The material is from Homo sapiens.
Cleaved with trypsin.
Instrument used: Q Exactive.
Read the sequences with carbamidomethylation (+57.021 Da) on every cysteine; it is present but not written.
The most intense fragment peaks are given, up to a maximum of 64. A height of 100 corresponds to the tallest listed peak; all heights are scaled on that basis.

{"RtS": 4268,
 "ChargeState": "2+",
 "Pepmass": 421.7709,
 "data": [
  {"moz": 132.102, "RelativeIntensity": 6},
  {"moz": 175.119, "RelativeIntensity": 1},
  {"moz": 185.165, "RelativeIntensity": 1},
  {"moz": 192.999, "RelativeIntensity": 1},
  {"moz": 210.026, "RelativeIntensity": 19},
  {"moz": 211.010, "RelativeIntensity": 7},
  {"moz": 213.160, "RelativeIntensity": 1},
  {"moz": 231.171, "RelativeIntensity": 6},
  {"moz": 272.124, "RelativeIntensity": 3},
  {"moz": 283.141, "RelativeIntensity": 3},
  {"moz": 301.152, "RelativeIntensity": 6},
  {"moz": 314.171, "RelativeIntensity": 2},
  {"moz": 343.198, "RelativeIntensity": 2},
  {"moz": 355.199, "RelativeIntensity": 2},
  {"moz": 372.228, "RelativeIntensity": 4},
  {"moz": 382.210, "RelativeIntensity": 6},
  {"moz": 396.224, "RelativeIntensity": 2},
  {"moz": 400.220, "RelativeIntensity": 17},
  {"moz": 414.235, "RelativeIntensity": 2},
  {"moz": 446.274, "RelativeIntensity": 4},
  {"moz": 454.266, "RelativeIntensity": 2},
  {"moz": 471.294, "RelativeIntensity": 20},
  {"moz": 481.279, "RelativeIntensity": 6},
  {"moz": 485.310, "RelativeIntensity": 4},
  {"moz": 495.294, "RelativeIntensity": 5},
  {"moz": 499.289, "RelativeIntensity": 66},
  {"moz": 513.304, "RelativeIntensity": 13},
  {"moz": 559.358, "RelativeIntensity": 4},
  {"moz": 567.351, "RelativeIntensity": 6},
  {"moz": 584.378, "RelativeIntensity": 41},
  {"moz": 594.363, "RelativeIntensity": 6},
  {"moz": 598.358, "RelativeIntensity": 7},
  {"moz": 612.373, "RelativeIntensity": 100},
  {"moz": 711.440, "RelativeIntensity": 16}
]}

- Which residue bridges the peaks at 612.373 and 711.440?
  Gap 99.067: valine (V), residue mass 99.068.

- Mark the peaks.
  132.102 (y1 +L), 231.171 (y2 +V), 301.152 (b3 +KGD), 400.220 (b4 +V), 499.289 (b5 +V), 612.373 (b6 +I), 711.440 (b7 +V), 213.160 (y2-H2O), 283.141 (b3-H2O), 382.210 (b4-H2O), 481.279 (b5-H2O), 594.363 (b6-H2O), 372.228 (a4), 471.294 (a5), 584.378 (a6), 272.124 (int(GDV)), 314.171 (int(DVV))

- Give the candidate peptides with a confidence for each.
  KGDVVIVL 99%

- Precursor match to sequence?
  From the calculated m/z, 421.7709, an error of -0.1 ppm follows.

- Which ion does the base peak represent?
  What appears at m/z 612.373 is b6, namely the first 6 residues (KGDVVI), charge 1+.

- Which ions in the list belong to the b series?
  b3, b4, b5, b6 and b7.